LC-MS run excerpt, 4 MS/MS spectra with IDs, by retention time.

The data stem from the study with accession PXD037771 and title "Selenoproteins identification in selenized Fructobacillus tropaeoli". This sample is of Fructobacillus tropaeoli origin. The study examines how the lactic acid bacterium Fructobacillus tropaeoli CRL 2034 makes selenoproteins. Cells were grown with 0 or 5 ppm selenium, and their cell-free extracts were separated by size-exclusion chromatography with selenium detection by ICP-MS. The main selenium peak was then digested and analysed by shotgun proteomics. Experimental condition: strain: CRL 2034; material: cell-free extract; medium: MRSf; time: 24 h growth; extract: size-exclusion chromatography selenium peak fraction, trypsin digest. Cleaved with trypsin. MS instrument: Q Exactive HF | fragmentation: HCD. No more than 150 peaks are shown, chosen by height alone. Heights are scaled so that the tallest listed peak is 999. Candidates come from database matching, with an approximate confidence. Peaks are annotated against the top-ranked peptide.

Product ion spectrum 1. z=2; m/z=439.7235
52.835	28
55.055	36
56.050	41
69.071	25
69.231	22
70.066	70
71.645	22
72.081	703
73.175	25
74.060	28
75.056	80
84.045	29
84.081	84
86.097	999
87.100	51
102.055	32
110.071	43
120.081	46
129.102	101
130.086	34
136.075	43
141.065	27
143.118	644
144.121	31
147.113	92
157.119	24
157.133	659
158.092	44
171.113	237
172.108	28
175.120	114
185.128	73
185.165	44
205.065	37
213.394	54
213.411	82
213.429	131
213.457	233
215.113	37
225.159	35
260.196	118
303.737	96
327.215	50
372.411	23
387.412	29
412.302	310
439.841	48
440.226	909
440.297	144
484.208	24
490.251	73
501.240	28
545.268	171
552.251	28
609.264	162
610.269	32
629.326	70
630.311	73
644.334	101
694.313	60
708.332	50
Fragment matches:
| m/z | ion |
|---|---|
| 175.120 | y1 +R |
| 552.251 | y4 +TM(+15.99)E |
| 609.264 | y5 +G |
| 708.332 | y6 +V |
| 171.113 | b2 +GI |
| 158.092 | y1-17 |
| 545.268 | y5-64 |
| 644.334 | y6-64 |
| 143.118 | a2 |
| 72.081 | immonium V |
| 74.060 | immonium T |
| 84.045 | immonium E-18 |
| 86.097 | immonium L/I |
| 102.055 | immonium E |
| 87.100 | immonium L/I 13C |
| 144.121 | a2 13C |
| 610.269 | y5 13C |
ID: GIVGTM(+15.99)ER
Estimated confidence: 0.98

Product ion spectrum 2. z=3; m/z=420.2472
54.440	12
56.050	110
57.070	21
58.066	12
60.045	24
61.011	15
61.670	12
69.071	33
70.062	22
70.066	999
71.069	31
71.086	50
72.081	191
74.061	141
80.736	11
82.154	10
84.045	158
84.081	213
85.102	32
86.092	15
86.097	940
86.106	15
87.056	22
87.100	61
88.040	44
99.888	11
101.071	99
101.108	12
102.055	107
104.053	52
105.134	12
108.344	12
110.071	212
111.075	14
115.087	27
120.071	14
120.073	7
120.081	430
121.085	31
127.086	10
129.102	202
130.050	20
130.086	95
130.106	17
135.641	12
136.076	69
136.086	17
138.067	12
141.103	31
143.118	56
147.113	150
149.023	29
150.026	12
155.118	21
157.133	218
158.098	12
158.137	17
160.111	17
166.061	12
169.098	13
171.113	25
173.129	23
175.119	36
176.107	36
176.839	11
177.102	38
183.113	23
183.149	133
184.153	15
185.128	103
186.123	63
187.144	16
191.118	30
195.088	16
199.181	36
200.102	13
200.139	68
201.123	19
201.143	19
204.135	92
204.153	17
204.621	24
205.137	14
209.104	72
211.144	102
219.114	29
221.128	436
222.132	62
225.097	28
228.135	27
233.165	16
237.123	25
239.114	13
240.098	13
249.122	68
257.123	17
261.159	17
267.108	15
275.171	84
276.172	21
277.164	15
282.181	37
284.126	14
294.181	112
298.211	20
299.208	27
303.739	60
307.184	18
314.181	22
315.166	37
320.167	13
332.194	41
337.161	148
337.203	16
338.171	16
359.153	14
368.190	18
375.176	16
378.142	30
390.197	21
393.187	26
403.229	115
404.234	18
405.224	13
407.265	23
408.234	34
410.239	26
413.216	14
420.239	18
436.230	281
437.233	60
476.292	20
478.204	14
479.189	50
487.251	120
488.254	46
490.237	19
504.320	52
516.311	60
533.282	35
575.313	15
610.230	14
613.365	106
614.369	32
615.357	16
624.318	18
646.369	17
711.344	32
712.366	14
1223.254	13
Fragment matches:
| m/z | ion |
|---|---|
| 147.113 | y1 +K |
| 74.061 | y1^2 |
| 204.135 | y2 +G |
| 332.194 | y3 +Q |
| 403.229 | y4 +A |
| 516.311 | y5 +L |
| 613.365 | y6 +P |
| 307.184 | y6^2 |
| 209.104 | b2 +AH |
| 337.161 | b3 +Q |
| 436.230 | b4 +V |
| 533.282 | b5 +P |
| 646.369 | b6 +L |
| 129.102 | y1-18 |
| 130.086 | y1-17 |
| 186.123 | y2-18 |
| 314.181 | y3-18 |
| 315.166 | y3-17 |
| 408.234 | a4 |
| 157.133 | internal LA-28 |
| 183.149 | internal PL-28 |
| 185.128 | internal LA |
| 200.102 | internal AQ |
| 200.139 | internal QV-28 |
| 211.144 | internal PL |
| 228.135 | internal QV |
| 257.123 | internal AQG |
| 282.181 | internal PLA |
| 407.265 | internal VPLP |
| 410.239 | internal PLAQ |
| 70.066 | immonium P |
| 72.081 | immonium V |
| 84.045 | immonium Q-17 |
| 84.081 | immonium K-17 |
| 86.097 | immonium L/I |
| 101.071 | immonium Q |
| 101.108 | immonium K |
| 110.071 | immonium H |
| 71.069 | immonium P 13C |
| 87.100 | immonium L/I 13C |
| 111.075 | immonium H 13C |
| 130.106 | y1-18 13C |
| 158.137 | internal LA-28 13C |
| 184.153 | internal PL-28 13C |
| 201.143 | internal QV-28 13C |
| 205.137 | y2 13C |
| 404.234 | y4 13C |
| 437.233 | b4 13C |
| 614.369 | y6 13C |
ID: AHQVPLPLAQGK
Estimated confidence: 0.99
Likely co-fragmented peptide: TFAIISHPDAGK (3+), giving b2 249.122, y3 275.171, y4 390.197, y5 487.251, y7 711.344

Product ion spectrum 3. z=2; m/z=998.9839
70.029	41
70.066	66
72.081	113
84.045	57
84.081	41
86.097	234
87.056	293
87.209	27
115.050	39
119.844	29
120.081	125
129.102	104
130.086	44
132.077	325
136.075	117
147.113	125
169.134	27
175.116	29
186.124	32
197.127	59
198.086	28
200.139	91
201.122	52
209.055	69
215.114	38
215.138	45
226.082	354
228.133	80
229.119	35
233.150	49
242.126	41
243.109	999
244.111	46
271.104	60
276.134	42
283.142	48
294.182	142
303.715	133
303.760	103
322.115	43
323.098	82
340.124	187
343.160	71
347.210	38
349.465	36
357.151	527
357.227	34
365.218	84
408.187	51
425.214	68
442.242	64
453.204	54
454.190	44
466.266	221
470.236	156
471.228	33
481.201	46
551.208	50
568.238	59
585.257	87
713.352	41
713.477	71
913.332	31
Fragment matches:
| m/z | ion |
|---|---|
| 147.113 | y1 +K |
| 294.182 | y2 +F |
| 365.218 | y3 +A |
| 466.266 | y4 +T |
| 243.109 | b2 +NQ |
| 357.151 | b3 +N |
| 470.236 | b4 +I |
| 585.257 | b5 +D |
| 129.102 | y1-18 |
| 130.086 | y1-17 |
| 347.210 | y3-18 |
| 226.082 | b2-17 |
| 340.124 | b3-17 |
| 453.204 | b4-17 |
| 568.238 | b5-17 |
| 87.056 | a1 |
| 215.114 | a2 |
| 442.242 | a4 |
| 197.127 | internal IT-18 |
| 200.139 | internal NI-28 |
| 201.122 | internal ID-28 |
| 215.138 | internal IT |
| 228.133 | internal NI |
| 229.119 | internal ID |
| 343.160 | internal NID |
| 84.045 | immonium E-18 |
| 84.081 | immonium K-17 |
| 86.097 | immonium L/I |
| 120.081 | immonium F |
| 244.111 | b2 13C |
ID: NQNIDITNFEDNITAFK
Estimated confidence: 0.99

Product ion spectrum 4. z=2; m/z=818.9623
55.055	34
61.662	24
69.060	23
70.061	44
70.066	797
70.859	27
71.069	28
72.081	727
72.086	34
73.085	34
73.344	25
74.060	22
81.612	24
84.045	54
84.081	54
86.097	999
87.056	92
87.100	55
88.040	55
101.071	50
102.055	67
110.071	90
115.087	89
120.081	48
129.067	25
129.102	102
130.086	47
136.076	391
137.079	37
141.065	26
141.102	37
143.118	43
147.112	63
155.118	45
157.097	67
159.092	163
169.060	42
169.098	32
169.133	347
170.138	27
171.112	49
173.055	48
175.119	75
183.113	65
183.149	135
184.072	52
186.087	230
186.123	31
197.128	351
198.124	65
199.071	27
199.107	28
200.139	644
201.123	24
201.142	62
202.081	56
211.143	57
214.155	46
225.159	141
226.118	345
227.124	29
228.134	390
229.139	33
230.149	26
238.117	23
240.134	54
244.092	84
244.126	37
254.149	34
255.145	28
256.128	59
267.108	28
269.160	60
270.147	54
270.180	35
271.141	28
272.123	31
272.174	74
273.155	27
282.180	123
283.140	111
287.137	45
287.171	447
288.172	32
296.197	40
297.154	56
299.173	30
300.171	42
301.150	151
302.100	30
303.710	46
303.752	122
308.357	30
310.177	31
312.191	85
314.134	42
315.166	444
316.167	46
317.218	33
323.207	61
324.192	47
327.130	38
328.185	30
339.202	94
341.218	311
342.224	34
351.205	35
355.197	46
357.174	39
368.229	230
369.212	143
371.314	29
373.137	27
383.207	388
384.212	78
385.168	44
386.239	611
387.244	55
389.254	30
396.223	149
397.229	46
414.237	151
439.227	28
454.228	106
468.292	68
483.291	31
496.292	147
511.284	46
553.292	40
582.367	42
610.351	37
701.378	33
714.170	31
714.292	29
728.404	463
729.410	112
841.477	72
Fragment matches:
| m/z | ion |
|---|---|
| 175.119 | y1 +R |
| 389.254 | y3 +TI |
| 728.404 | y7 |
| 841.477 | y8 +L |
| 157.097 | b2 +VG |
| 244.126 | b3 +S |
| 301.150 | b4 +G |
| 414.237 | b5 +L |
| 511.284 | b6 +P |
| 610.351 | b7 +V |
| 226.118 | b3-18 |
| 283.140 | b4-18 |
| 396.223 | b5-18 |
| 129.102 | a2 |
| 273.155 | a4 |
| 386.239 | a5 |
| 483.291 | a6 |
| 184.072 | internal GSG-18 |
| 202.081 | internal GSG |
| 315.166 | internal GSGL |
| 355.197 | internal SGLP |
| 383.207 | internal PVW |
| 496.292 | internal LPVW |
| 70.066 | immonium P |
| 72.081 | immonium V |
| 74.060 | immonium T |
| 86.097 | immonium L/I |
| 87.056 | immonium N |
| 159.092 | immonium W |
| 71.069 | immonium P 13C |
| 73.085 | immonium V 13C |
| 87.100 | immonium L/I 13C |
| 227.124 | b3-18 13C |
| 316.167 | internal GSGL 13C |
| 384.212 | internal PVW 13C |
| 387.244 | a5 13C |
| 397.229 | b5-18 13C |
| 729.410 | y7 13C |
ID: VGSGLPVWLPNGATIR
Estimated confidence: 0.99